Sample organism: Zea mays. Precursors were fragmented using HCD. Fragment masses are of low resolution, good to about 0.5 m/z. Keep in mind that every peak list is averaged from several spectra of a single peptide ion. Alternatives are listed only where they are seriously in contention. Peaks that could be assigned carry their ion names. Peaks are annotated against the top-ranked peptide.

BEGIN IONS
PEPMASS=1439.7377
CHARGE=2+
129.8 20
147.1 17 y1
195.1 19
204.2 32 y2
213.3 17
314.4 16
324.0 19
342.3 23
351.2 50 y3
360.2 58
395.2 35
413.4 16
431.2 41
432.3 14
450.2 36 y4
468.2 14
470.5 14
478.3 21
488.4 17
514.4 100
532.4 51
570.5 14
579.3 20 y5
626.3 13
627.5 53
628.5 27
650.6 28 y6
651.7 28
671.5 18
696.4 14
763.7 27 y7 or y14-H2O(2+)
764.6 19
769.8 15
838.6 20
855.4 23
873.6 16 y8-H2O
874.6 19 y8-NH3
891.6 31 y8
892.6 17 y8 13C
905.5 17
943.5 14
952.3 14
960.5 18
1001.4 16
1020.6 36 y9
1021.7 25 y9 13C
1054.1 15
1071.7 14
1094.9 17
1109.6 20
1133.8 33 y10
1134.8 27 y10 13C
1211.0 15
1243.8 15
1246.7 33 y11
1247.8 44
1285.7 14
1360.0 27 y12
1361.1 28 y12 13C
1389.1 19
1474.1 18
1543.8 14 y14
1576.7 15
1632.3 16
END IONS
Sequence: STEATLNNSGGSESALLLLEQLAEVFGK
Est. probability: 0.99
Elemental formula: C124H204N32O46
Calculated monoisotopic mass: 2877.4607 Da
Backbone bonds with an ion: 12 of 27
Order not fixed by the main ion series: S1-S14, A15-L16, Q21-L22